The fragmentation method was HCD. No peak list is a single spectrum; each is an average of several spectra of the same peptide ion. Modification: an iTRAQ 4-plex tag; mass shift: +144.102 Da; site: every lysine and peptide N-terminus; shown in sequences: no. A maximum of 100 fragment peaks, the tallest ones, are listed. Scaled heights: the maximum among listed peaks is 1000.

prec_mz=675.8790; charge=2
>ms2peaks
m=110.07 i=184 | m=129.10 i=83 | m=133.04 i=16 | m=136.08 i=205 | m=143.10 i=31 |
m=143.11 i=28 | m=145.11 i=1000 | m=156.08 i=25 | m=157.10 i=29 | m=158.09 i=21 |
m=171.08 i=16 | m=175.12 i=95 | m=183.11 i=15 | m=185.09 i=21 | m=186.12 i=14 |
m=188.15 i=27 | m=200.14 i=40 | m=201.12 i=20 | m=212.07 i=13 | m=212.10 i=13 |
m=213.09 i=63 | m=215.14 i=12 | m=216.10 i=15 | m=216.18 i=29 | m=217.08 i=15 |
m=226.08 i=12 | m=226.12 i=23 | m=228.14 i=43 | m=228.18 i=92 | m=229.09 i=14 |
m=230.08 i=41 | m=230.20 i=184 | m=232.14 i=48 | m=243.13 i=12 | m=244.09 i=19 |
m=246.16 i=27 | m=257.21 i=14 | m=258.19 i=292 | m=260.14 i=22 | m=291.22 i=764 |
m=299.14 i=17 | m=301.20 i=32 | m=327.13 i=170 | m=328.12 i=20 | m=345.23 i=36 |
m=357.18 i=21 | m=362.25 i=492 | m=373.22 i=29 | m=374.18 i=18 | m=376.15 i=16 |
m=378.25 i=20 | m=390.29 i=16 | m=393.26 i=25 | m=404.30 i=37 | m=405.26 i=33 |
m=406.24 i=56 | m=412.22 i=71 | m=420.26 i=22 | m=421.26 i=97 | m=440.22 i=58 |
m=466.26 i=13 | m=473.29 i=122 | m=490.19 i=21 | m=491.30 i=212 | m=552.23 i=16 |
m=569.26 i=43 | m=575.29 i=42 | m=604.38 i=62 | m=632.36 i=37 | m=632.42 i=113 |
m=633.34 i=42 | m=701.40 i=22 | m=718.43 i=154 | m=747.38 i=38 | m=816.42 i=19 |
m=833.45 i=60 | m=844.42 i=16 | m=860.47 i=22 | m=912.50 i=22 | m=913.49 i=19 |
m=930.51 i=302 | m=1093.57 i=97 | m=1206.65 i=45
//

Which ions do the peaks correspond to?
291.22: y1 +K
362.25: y2 +A
491.30: y3 +E
604.38: y4 +I
718.43: y5 +N
833.45: y6 +D
930.51: y7 +P
1093.57: y8 +Y
258.19: b1 +I
421.26: b2 +Y
633.34: b4 +PD
747.38: b5 +N
860.47: b6 +I
345.23: y2-NH3
473.29: y3-H2O
701.40: y5-NH3
816.42: y6-NH3
912.50: y7-H2O
913.49: y7-NH3
230.20: a1
393.26: a2
185.09: internal PD-CO
200.14: internal NI-CO
213.09: internal PD
215.14: internal IE-CO
228.14: internal NI
230.08: internal DN
243.13: internal IE
327.13: internal PDN
357.18: internal NIE
376.15: internal YPD
440.22: internal PDNI
490.19: internal YPDN
569.26: internal PDNIE
136.08: Imm-Y
145.11: whole tag

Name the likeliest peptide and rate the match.
IYPDNIEAK
Estimated confidence: 0.99

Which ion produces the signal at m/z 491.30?
Peak m/z 491.30 -> y3: the last 3 residues (EAK), charge 1+.

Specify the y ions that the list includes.
y1, y2, y3, y4, y5, y6, y7 and y8.

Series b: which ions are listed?
b1, b2, b4, b5 and b6.